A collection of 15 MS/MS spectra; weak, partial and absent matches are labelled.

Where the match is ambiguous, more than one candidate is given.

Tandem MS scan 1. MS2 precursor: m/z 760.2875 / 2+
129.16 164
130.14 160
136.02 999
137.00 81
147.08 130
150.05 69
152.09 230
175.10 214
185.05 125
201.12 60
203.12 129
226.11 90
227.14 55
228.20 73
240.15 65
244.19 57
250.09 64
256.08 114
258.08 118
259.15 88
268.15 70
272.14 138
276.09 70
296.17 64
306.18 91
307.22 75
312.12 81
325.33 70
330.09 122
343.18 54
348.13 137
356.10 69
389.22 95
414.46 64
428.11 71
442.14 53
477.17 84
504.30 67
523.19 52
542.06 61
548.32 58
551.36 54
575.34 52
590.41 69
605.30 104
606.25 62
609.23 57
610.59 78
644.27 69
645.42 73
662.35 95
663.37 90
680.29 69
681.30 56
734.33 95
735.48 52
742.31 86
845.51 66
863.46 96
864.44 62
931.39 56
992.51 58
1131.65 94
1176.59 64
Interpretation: DSAS(+79.97)SEEETDLEK
Estimated probability: 60%
Next best: DSASS(+79.97)EEETDLEK, 30%
Organism: Mus musculus
Interpreted peaks, taking the likeliest candidate:
  129.16 y1-H2O
  147.08 y1
  175.10 a2
  185.05 b2-H2O
  203.12 b2
  256.08 b3-H2O
  258.08 y2-H2O
  276.09 y2
  343.18 b4-H3PO4
  389.22 y3
  504.30 y4
  605.30 y5
  734.33 y6
  735.48 y6 iso1
  845.51 y7-H2O
  863.46 y7
  864.44 y7 iso1
  992.51 y8

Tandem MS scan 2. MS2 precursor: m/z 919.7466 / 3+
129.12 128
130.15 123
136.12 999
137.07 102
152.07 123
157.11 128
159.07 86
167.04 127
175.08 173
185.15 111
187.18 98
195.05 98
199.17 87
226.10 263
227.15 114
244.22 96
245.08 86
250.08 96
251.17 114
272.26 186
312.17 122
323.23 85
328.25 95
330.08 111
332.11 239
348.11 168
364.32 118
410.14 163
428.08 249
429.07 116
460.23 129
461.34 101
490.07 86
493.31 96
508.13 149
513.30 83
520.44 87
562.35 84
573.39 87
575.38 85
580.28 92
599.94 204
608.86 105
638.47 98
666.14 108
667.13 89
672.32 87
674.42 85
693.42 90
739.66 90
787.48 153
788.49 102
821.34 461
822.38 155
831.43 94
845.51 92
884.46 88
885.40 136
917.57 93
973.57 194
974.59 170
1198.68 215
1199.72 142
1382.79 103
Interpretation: no reliable match

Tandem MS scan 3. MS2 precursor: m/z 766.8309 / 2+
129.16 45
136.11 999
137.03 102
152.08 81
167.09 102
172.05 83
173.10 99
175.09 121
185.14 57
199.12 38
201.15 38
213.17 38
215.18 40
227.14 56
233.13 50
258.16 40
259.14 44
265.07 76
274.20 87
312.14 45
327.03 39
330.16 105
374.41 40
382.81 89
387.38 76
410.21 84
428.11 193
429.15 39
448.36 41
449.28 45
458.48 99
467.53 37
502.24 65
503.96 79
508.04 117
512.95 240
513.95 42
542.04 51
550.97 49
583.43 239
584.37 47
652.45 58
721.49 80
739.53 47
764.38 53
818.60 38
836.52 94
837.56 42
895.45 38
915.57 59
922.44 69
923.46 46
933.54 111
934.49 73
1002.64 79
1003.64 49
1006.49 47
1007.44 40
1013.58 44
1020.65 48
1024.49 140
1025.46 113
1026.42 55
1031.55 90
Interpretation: GNYPS(+79.97)PSS(+79.97)PVIVR
Estimated probability: 90%
Modified residues: phosphorylation on S5 and phosphorylation on S8
Organism: Mus musculus
Interpreted peaks:
  136.11 imm Y
  172.05 b2
  175.09 y1
  274.20 y2
  387.38 y3
  410.21 y7-H2O(2+)
  502.24 y9-H3PO4(2+)
  583.43 y5
  584.37 y5 iso1
  652.45 y6-H3PO4
  739.53 y7-H3PO4
  836.52 y8-H3PO4

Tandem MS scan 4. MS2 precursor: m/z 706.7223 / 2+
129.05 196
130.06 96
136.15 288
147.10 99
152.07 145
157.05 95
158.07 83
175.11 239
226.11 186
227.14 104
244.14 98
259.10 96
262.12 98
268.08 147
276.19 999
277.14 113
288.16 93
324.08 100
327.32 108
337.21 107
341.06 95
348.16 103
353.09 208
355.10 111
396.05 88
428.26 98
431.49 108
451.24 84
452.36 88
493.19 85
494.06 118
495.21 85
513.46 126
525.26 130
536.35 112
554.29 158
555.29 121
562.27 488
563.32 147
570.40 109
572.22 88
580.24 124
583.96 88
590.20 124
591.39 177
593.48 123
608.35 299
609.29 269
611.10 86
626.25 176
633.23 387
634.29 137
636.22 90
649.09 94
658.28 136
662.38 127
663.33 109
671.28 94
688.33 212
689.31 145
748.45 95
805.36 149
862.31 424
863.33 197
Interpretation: SS(+79.97)S(+79.97)EGGDAGNDTR
Estimated probability: 60%
Next best: S(+79.97)SS(+79.97)EGGDAGNDTR, 30%; S(+79.97)S(+79.97)SEGGDAGNDTR, 10%
Organism: Mus musculus
Interpreted peaks, taking the likeliest candidate:
  157.05 b2-H3PO4
  175.11 y1
  259.10 y2-NH3
  276.19 y2
  324.08 b3-H3PO4
  562.27 y5
  563.32 y5 iso1
  633.23 y6
  634.29 y6 iso1
  748.45 y7
  805.36 y8
  862.31 y9
  863.33 y9 iso1

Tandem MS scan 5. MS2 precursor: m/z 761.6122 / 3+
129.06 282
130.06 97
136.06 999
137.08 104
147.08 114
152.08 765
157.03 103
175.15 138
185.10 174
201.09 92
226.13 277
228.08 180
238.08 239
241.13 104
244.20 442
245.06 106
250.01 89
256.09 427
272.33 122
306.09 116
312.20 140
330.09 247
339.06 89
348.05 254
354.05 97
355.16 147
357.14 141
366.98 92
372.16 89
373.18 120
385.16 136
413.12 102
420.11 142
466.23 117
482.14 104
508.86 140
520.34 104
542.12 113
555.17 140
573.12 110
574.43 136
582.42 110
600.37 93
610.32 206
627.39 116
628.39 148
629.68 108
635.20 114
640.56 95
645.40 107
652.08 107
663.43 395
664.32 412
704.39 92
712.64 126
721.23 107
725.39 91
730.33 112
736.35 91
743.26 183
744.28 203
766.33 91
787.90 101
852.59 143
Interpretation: no peptide assigned

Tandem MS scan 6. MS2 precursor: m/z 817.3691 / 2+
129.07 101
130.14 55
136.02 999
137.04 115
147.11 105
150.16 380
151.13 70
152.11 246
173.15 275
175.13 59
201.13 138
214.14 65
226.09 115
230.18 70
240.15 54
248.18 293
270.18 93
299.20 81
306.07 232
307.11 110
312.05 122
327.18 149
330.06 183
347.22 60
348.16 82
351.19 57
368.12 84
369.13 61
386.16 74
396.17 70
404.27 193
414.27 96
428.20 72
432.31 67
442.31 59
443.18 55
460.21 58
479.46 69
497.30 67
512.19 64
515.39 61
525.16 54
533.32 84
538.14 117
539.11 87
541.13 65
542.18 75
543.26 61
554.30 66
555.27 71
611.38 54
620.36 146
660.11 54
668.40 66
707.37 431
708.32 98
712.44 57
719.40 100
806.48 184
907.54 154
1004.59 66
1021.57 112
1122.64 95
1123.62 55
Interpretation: SLS(+79.97)GSTNTVSSEGVTK
Estimated probability: 90%
Next best: SLSGS(+79.97)TNTVSSEGVTK, 5%
Modified residues: phosphorylation on S3
Organism: Mus musculus
Interpreted peaks, taking the likeliest candidate:
  129.07 y1-H2O
  147.11 y1
  173.15 a2
  201.13 b2
  230.18 y2-H2O
  248.18 y2
  270.18 b3-H3PO4
  327.18 b4-H3PO4
  347.22 y3
  368.12 b3
  404.27 y4
  414.27 b5-H3PO4
  512.19 b5
  533.32 y5
  620.36 y6
  668.40 y14-H3PO4(2+)
  707.37 y7
  708.32 y7 iso1
  806.48 y8
  907.54 y9
  1004.59 y10-NH3
  1021.57 y10
  1122.64 y11
  1123.62 y11 iso1

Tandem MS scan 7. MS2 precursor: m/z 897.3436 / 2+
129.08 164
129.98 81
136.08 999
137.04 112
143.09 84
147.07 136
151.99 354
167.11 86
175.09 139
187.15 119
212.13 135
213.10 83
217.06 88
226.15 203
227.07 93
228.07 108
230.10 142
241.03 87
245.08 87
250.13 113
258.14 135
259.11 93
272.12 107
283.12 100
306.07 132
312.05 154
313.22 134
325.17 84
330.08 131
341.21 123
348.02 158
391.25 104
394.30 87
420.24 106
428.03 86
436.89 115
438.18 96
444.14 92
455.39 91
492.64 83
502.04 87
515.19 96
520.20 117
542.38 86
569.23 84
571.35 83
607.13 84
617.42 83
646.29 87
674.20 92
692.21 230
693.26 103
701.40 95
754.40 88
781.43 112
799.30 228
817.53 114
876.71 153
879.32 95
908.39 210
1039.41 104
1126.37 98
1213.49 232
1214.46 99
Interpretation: AASAS(+79.97)ISSMSEGDEDEK
Estimated probability: 80%
Next best: AAS(+79.97)ASISSMSEGDEDEK, 15%; AASASIS(+79.97)SMSEGDEDEK, 5%
Organism: Mus musculus
Interpreted peaks, taking the likeliest candidate:
  129.08 y1-H2O
  143.09 b2
  147.07 y1
  212.13 b3-H2O
  230.10 b3
  258.14 y2-H2O
  283.12 b4-H2O
  391.25 y3
  520.20 y4
  674.20 y6-H2O
  692.21 y6
  693.26 y6 iso1
  908.39 y8
  1039.41 y9
  1126.37 y10
  1213.49 y11
  1214.46 y11 iso1

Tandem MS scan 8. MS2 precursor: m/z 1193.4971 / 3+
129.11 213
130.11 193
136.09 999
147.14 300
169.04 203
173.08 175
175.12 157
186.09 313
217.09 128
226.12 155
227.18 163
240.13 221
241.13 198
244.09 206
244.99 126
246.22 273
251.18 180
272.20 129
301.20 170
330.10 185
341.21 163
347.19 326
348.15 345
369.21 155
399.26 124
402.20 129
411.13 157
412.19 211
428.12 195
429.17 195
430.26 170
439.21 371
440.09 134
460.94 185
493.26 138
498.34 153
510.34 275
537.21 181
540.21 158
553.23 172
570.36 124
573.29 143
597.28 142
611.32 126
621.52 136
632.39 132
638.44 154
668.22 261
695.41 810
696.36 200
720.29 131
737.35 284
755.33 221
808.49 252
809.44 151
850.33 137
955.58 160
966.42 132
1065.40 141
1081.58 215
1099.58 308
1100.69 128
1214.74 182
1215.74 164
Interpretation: unidentified

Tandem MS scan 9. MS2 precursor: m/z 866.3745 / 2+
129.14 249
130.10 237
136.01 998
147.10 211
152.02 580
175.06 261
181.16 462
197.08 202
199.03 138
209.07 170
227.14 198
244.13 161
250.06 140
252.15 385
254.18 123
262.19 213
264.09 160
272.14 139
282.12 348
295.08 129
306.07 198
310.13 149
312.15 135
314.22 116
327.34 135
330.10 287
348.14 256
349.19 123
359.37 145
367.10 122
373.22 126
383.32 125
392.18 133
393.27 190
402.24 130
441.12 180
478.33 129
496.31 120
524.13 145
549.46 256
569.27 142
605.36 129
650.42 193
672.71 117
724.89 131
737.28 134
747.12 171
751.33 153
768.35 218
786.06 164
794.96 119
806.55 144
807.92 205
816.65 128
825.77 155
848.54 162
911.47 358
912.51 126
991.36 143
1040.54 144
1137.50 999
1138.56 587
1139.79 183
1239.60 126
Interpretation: LTPTT(+79.97)PESSSTGTEDK via the M+1 peak
Estimated probability: 35%
Next best: LT(+79.97)PTTPESSSTGTEDK via the M+1 peak, 35%; LTPT(+79.97)TPESSSTGTEDK via the M+1 peak, 25%
Organism: Mus musculus
Interpreted peaks, taking the likeliest candidate:
  129.14 y1-H2O
  147.10 y1
  197.08 b2-H2O
  244.13 y2-H2O
  262.19 y2
  312.15 b3
  373.22 y3-H2O
  496.31 b5-H3PO4
  549.46 y5
  569.27 y11(2+)
  650.42 y6
  737.28 y7
  911.47 y9
  912.51 y9 iso1
  1040.54 y10
  1137.50 y11
  1138.56 y11 iso1
  1239.60 b12

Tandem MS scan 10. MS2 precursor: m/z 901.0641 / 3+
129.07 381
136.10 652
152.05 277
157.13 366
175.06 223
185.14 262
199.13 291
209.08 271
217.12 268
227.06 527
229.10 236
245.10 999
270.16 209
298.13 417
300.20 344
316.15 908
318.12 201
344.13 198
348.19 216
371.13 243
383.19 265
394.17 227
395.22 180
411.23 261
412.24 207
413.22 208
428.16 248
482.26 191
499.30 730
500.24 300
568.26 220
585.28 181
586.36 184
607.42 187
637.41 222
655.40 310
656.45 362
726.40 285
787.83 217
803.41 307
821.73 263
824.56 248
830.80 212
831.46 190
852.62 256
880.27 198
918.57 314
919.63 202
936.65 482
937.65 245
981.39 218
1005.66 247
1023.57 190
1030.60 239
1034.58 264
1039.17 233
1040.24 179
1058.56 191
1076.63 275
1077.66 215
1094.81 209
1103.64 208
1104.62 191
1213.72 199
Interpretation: EDALDDSVSSSSVHAS(+79.97)PLASS(+79.97)PVRK
Estimated probability: 45%
Next best: EDALDDSVSSSSVHAS(+79.97)PLAS(+79.97)SPVRK, 20%; EDALDDSVSSSS(+79.97)VHASPLASS(+79.97)PVRK, 5%
Interpreted peaks, taking the likeliest candidate:
  129.07 y1-H2O
  217.12 a2
  227.06 b2-H2O
  245.10 b2
  298.13 b3-H2O
  316.15 b3
  411.23 b4-H2O
  482.26 y4-NH3
  499.30 y4
  500.24 y4 iso1
  568.26 y5-H3PO4
  655.40 y6-H3PO4
  656.45 y12-H3PO4(2+)
  726.40 y7-H3PO4
  824.56 y7
  936.65 y9-H3PO4
  1030.60 y20-H3PO4(2+)
  1034.58 y9
  1103.64 y10-H3PO4

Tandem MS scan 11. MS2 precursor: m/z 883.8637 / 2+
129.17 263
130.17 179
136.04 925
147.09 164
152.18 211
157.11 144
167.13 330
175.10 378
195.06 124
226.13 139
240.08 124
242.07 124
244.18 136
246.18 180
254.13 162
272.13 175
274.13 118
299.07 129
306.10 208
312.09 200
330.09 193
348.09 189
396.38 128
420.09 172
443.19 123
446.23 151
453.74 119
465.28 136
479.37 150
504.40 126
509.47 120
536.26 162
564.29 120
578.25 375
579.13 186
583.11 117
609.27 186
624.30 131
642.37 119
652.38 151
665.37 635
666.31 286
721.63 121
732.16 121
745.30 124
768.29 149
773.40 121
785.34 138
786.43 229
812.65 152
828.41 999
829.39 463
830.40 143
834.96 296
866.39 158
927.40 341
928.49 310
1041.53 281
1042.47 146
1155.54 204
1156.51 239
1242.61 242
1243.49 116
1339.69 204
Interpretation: unidentified

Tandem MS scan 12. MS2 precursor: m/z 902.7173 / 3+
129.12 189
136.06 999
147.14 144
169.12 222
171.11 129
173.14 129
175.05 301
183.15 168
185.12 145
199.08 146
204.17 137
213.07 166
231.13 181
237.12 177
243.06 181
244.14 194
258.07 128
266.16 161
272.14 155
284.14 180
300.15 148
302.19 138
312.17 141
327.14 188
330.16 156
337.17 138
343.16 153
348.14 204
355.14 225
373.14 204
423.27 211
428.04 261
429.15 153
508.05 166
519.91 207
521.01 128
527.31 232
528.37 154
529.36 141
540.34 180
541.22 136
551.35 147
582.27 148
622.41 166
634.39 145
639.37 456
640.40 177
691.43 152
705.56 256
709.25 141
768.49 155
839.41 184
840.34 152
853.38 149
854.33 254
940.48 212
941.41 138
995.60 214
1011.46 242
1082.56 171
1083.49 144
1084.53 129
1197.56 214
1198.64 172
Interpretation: not identified

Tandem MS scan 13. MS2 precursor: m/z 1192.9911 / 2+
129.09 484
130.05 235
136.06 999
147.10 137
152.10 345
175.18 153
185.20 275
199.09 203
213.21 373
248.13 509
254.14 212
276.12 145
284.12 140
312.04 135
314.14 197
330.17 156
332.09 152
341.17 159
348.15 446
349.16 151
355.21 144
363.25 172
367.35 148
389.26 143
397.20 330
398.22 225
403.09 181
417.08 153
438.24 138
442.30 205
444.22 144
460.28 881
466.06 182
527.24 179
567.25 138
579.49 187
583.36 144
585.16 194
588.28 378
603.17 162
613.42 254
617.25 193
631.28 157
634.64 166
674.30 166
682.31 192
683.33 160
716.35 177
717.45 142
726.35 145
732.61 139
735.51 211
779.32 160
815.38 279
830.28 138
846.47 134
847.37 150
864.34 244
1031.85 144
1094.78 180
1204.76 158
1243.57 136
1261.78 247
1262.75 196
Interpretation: VISDSES(+79.97)DIGGS(+79.97)DVEFKPDTK
Estimated probability: 50%
Next best: VIS(+79.97)DSESDIGGS(+79.97)DVEFKPDTK, 25%; VISDS(+79.97)ESDIGGS(+79.97)DVEFKPDTK, 20%
Organism: Mus musculus
Interpreted peaks, taking the likeliest candidate:
  129.09 y1-H2O
  147.10 y1
  185.20 a2
  213.21 b2
  248.13 y2
  363.25 y3
  397.20 b4-H2O
  442.30 y4-H2O
  460.28 y4
  588.28 y5
  603.17 a6 or y11-H3PO4(2+)
  613.42 b6-H2O
  631.28 b6
  735.51 y6
  815.38 b8-H3PO4
  846.47 y7-H2O
  847.37 y7-NH3
  864.34 y7

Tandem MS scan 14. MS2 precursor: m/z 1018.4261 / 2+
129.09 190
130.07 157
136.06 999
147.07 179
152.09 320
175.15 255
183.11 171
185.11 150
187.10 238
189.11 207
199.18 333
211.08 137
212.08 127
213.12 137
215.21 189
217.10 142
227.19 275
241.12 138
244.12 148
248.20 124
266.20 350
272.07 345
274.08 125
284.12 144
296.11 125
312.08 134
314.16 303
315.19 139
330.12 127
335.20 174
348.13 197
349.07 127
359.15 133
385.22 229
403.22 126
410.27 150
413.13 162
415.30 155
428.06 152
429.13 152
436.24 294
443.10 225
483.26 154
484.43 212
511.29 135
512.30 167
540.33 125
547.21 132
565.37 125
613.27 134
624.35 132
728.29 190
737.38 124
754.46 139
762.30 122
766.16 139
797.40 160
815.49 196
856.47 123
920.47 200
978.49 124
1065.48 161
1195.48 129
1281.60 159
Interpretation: ITS(+79.97)FPESESYSYETSTK
Estimated probability: 90%
Next best: IT(+79.97)SFPESESYSYETSTK, 10%
Modified residues: phosphorylation on S3
Organism: Mus musculus
Interpreted peaks, taking the likeliest candidate:
  129.09 y1-H2O
  136.06 imm Y
  147.07 y1
  187.10 a2
  215.21 b2
  248.20 y2
  284.12 b3-H3PO4
  335.20 y3
  436.24 y4
  511.29 b4-H2O
  547.21 y5-H2O
  565.37 y5
  728.29 y6
  737.38 b6-H2O
  754.46 y13(2+)
  797.40 y7-H2O
  815.49 y7
  978.49 y8
  1065.48 y9
  1281.60 y11

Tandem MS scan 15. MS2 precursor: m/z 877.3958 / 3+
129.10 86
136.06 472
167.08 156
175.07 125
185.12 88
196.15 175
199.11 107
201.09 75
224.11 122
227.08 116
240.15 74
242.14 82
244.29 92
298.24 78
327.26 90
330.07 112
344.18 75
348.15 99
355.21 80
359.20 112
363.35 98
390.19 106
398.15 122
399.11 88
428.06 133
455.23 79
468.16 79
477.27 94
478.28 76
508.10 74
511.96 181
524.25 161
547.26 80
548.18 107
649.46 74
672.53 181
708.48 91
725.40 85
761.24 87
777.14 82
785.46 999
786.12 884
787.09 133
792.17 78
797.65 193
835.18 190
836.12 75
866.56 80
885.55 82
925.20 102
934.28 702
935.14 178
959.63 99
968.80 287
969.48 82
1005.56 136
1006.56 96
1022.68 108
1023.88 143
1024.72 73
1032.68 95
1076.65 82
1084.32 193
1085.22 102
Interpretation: TS(+79.97)PCQS(+79.97)PTVPEYSAPSLPIRPSR
Estimated probability: 80%
Next best: T(+79.97)SPCQS(+79.97)PTVPEYSAPSLPIRPSR, 15%
Organism: Mus musculus
Interpreted peaks, taking the likeliest candidate:
  136.06 imm Y
  175.07 y1
  348.15 b3-H2O
  359.20 y3
  363.35 y6(2+)
  511.96 y9(2+)
  524.25 y14(3+)
  672.53 y12(2+)
  708.48 y6-NH3
  725.40 y6
  785.46 y14(2+)
  835.18 y15(2+)
  885.55 y16(2+)
  934.28 y17(2+)
  968.80 y18-H3PO4(2+)
  1005.56 y9-NH3
  1006.56 y9-NH3 iso1
  1022.68 y9
  1032.68 y19-H3PO4(2+)
  1076.65 y10-NH3
  1084.32 y20-H3PO4(2+)

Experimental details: Organism(s): Mus musculus. The measurements were made on Orbitrap Fusion Lumos. MS2 resolution: low (0.5 m/z tolerance).